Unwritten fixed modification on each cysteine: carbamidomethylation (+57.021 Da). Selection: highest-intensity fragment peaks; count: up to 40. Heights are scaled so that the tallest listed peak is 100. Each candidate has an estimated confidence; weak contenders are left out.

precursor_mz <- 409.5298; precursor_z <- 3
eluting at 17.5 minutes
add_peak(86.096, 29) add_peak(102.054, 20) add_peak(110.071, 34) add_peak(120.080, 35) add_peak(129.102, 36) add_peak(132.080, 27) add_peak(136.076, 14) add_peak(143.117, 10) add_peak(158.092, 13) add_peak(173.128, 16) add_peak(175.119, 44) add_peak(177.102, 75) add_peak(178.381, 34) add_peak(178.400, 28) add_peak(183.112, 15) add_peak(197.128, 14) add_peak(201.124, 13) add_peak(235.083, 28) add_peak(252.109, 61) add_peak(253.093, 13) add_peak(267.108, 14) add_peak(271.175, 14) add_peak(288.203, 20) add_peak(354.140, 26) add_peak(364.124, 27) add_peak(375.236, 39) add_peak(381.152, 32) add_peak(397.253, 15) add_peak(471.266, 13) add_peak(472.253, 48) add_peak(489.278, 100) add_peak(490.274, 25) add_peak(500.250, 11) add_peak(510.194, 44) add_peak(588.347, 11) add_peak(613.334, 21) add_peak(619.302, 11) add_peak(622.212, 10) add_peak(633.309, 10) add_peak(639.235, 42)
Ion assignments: 86.096 (immonium L/I), 102.054 (immonium E), 110.071 (immonium H), 158.092 (y1-NH3), 173.128 (SL-CO internal), 175.119 (y1), 183.112 (SL-H2O internal), 201.124 (SL internal), 235.083 (b2-NH3), 252.109 (b2), 267.108 (HE internal), 271.175 (y2-NH3), 288.203 (y2), 364.124 (b3-NH3), 375.236 (y3), 381.152 (b3), 471.266 (y4-H2O), 472.253 (y4-NH3), 489.278 (y4), 510.194 (b4), 588.347 (y5), 622.212 (b5-NH3), 639.235 (b5)
Candidates:
* NHEEEVNSLR (prob. 99%)
Modifications: none; Precursor mass error: -0.9 ppm; Share of listed intensity explained: 63%; Backbone bonds with an ion: 8 of 9; Taxon: Homo sapiens; Neutral mass: 1225.568 Da

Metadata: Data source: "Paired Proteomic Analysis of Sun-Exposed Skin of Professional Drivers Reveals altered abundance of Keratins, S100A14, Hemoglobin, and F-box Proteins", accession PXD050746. Sample origin: Homo sapiens. Sample details: material: facial skin (microdermabrasion sample). Proteolytic enzyme: trypsin. Spectra were acquired by HCD fragmentation; the instrument was Orbitrap Fusion Lumos.